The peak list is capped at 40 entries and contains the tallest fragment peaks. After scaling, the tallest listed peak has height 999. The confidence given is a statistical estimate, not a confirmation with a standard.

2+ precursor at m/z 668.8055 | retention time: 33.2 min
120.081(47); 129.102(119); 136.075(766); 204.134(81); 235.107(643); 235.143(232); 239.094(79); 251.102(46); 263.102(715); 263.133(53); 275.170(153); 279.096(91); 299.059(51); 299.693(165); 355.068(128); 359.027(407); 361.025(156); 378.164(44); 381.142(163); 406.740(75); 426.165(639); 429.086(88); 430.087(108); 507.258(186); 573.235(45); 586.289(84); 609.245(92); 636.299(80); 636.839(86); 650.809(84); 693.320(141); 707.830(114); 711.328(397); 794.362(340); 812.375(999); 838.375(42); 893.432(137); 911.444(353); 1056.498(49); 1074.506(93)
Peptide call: DFYVTGESYAGK
Match confidence: 0.99
Could also be: -
PTMs: none; Molecular formula: C61H85N13O21; Theoretical neutral mass: 1335.5983 Da; Taxon: Homo sapiens; Neutral mass: 1335.596 Da
What each peak is: 120.08 is Imm-F; 129.10 is y1-H2O; 136.08 is Imm-Y; 204.13 is y2; 235.11 is a2; 251.10 is int SY; 263.10 is b2; 275.17 is y3; 426.17 is b3; 507.26 is y5-H2O; 636.30 is y6-H2O; 693.32 is y7-H2O; 711.33 is y7; 794.36 is y8-H2O; 812.38 is y8; 893.43 is y9-H2O; 911.44 is y9; 1056.50 is y10-H2O; 1074.51 is y10

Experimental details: The sample was obtained from Homo sapiens. How were the ions fragmented? By HCD.